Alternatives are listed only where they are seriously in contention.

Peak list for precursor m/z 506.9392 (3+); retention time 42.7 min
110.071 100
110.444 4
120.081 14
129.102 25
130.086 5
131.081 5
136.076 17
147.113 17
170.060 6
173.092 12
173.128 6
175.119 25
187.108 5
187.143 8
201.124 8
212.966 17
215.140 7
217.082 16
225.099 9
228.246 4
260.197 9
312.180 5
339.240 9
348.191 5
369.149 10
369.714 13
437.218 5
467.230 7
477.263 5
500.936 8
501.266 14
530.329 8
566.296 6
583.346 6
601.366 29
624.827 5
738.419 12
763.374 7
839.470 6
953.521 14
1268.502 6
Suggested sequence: HSELVNTHAELLR
Est. probability: 0.99
PTMs: none | Theoretical neutral mass: 1517.7950 Da | Bond coverage: 9 of 12 | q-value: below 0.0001 | Protein: Huntingtin-interacting protein 1-related protein (HIP1R, A0AAA9TRR7) | Protein positions: 561-573 | Organism: Bos taurus | Precursor neutral mass: 1517.796 Da
Assigned peaks:
110.071 100 immonium H
110.444 4 n/a
120.081 14 n/a
129.102 25 n/a
130.086 5 n/a
131.081 5 n/a
136.076 17 n/a
147.113 17 n/a
170.060 6 n/a
173.092 12 n/a
173.128 6 n/a
175.119 25 y1
187.108 5 n/a
187.143 8 n/a
201.124 8 n/a
212.966 17 n/a
215.140 7 n/a
217.082 16 internal SE
225.099 9 b2
228.246 4 n/a
260.197 9 n/a
312.180 5 n/a
339.240 9 n/a
348.191 5 n/a
369.149 10 n/a
369.714 13 y6^2+
437.218 5 n/a
467.230 7 b4
477.263 5 y8^2+
500.936 8 precursor-H2O^3+
501.266 14 precursor-NH3^3+
530.329 8 y4
566.296 6 b5
583.346 6 y10^2+
601.366 29 y5
624.827 5 n/a
738.419 12 y6
763.374 7 b7-H2O
839.470 6 y7
953.521 14 y8
1268.502 6 n/a

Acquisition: Biological source: Bos taurus. Sample details: strain: German Holstein; material: kidney cortex and medulla; medium: total mixed ration, 15% crude protein. Proteolytic enzyme: trypsin. Source instrument: Q Exactive HF.